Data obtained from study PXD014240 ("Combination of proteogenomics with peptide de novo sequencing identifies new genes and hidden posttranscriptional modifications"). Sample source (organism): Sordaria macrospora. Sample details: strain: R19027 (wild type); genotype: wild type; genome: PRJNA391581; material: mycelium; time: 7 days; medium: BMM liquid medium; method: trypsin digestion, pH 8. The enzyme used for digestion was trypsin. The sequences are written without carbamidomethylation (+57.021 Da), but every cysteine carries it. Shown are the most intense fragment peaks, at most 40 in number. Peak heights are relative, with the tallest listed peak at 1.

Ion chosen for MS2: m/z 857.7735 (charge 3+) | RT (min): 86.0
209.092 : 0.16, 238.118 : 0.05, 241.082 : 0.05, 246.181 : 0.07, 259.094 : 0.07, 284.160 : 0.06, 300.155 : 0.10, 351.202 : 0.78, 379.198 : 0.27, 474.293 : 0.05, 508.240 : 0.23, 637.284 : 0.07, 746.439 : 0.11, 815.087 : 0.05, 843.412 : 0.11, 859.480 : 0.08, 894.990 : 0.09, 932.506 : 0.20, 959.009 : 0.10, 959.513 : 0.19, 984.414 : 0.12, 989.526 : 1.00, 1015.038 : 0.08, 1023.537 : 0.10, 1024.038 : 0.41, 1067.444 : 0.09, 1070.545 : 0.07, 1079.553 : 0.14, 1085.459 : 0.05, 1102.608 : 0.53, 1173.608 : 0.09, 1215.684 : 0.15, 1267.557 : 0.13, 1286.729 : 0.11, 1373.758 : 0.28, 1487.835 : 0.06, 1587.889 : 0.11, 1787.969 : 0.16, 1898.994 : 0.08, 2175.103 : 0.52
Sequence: EPGLEEEAETLSALLGGEGSKEVVK
Est. probability: 99%
Could also be: -
Calculated mass: 2570.2963 Da
Mass error: +0.9 ppm
Bonds covered: 15 of 24
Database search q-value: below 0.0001
Organism: Sordaria macrospora
Identified fragments:
989.53  y10
1102.61  y11
2175.10  y21
1373.76  y14
379.20  b4-H2O
508.24  b5-H2O
932.51  y9
959.51  y19++ iso1
1787.97  y18
209.09  b2-H2O
1215.68  y12
1079.55  y21-NH3++
1267.56  b12-H2O
984.41  b9
1587.89  y16
746.44  y7
1286.73  y13
959.01  y19++
300.16  internal GLE
1023.54  y20++
1067.44  b10-H2O
1898.99  y19-H2O
246.18  y2
637.28  b6-H2O
259.09  internal EE
474.29  y4
1085.46  b10
241.08  internal EE-H2O